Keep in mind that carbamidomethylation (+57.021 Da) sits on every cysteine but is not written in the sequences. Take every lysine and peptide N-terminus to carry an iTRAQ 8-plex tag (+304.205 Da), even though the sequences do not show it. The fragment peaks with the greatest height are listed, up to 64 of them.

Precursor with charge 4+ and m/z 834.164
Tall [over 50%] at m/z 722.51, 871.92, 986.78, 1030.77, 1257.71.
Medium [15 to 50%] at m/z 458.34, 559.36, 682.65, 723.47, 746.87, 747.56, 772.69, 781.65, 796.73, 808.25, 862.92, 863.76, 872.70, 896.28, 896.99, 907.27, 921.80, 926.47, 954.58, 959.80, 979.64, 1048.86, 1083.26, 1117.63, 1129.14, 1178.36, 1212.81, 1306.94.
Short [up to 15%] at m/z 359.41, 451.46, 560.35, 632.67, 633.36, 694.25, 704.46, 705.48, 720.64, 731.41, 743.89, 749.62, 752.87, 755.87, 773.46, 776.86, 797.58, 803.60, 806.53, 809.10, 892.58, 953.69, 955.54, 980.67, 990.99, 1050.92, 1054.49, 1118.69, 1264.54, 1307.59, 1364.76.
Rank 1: LM(ox)EPYYFVEVQAPADCVSAVYTVLAR and a sodium ion in place of a proton (+21.982 Da), position not fixed by the fragments
Confidence: 85%
Lower-ranked matches: LMEP(ox)YYFVEVQAPADCVSAVYTVLAR and a sodium ion in place of a proton (+21.982 Da), position not fixed by the fragments - 5%
The site of the modification is ambiguous.
Source protein: 116 kDa U5 small nuclear ribonucleoprotein component (Eftud2, F1LM66); Residues: 824-849; Measured neutral mass: 3332.627 Da
Peak identities, taking the likeliest candidate: 359.41: y3 | 458.34: y4 | 559.36: y5 | 560.35: y5+i | 694.25: b3 | 704.46: y6-H2O | 705.48: y6-NH3 | 722.51: y6 | 723.47: y6+i | 772.69: y14²⁺ | 803.60: y7-H2O | 808.25: y15²⁺ | 871.92: y16²⁺ | 892.58: y8 | 896.28: b12²⁺ | 921.80: y17²⁺ | 954.58: b5 | 955.54: b5+i | 979.64: y9 | 980.67: y9+i | 1048.86: b15²⁺ | 1117.63: b6 | 1118.69: b6+i | 1178.36: b17²⁺ | 1212.81: b18-H2O²⁺ | 1264.54: b7 | 1306.94: b20²⁺

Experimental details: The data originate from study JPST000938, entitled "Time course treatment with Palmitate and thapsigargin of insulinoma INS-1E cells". Sample origin: Rattus rattus. The sample: material: INS-1E insulinoma cells; strain: INS-1E. enzyme=trypsin. Spectra from LTQ Orbitrap Velos, fragmentation method CID. Fragment m/z values are accurate only to about 0.5.